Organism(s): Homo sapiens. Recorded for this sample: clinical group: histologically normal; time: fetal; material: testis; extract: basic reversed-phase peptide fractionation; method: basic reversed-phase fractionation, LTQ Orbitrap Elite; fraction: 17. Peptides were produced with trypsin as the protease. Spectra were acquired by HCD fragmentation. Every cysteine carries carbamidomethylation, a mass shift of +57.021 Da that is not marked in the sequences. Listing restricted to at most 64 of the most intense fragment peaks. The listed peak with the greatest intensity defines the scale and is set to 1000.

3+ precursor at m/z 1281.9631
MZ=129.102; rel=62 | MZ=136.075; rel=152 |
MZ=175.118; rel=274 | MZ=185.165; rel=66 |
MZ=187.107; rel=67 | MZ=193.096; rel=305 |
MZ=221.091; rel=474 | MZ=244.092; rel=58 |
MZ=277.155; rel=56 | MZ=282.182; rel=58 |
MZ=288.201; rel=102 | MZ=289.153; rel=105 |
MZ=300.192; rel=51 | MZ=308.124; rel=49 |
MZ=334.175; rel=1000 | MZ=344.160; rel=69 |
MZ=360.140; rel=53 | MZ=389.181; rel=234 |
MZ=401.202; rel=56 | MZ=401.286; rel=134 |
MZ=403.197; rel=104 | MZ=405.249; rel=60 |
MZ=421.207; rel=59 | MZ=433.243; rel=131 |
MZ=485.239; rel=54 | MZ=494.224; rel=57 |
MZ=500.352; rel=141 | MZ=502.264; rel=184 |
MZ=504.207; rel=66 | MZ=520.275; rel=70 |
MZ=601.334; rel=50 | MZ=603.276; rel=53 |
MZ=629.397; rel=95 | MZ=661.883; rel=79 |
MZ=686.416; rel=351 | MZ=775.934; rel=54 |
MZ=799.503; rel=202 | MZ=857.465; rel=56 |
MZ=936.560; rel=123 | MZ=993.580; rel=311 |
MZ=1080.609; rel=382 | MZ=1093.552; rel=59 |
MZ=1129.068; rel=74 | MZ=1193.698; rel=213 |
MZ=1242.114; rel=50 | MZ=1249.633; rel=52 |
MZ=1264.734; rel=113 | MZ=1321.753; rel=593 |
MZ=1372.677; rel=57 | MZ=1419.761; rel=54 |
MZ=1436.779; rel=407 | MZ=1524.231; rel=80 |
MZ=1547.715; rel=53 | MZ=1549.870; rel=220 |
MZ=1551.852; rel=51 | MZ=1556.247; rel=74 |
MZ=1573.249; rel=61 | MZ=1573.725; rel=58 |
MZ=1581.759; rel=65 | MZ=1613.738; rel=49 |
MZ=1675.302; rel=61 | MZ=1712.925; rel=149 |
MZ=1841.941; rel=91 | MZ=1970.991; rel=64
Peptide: GYLVSVDGYM[+15.9949]NMQLANTEEYIDGALSGHLGEVLIR
How sure: possible, 60%
Runners-up: GYLVSVDGYMNM[+15.9949]QLANTEEYIDGALSGHLGEVLIR (possible, 40%)
Localization is not certain.
Taxon: Homo sapiens | Observed mass: 3842.867 Da
Peak assignments (best match): y1 +R 175.12 | y2 +I 288.20 | y3 +L 401.29 | y4 +V 500.35 | y5 +E 629.40 | y6 +G 686.42 | y7 +L 799.50 | y8 +H 936.56 | y9 +G 993.58 | y10 +S 1080.61 | y11 +L 1193.70 | y12 +A 1264.73 | y13 +G 1321.75 | y14 +D 1436.78 | y15 +I 1549.87 | y16 +Y 1712.93 | y18 +EE 1970.99 | y20^2+ +NT 1093.55 | y21^2+ +A 1129.07 | y23^2+ +QL 1249.63 | b2 +GY 221.09 | b3 +L 334.18 | b4 +V 433.24 | b5 +S 520.28 | y14-NH3 1419.76 | b5-H2O 502.26 | b6-H2O 601.33 | a2 193.10 | a4 405.25 | internal VS 187.11 | internal DGA 244.09 | internal YL 277.16 | internal LVS-H2O 282.18 | internal LVS 300.19 | internal TEE 360.14 | internal VSVD 401.20 | Imm-Y 136.08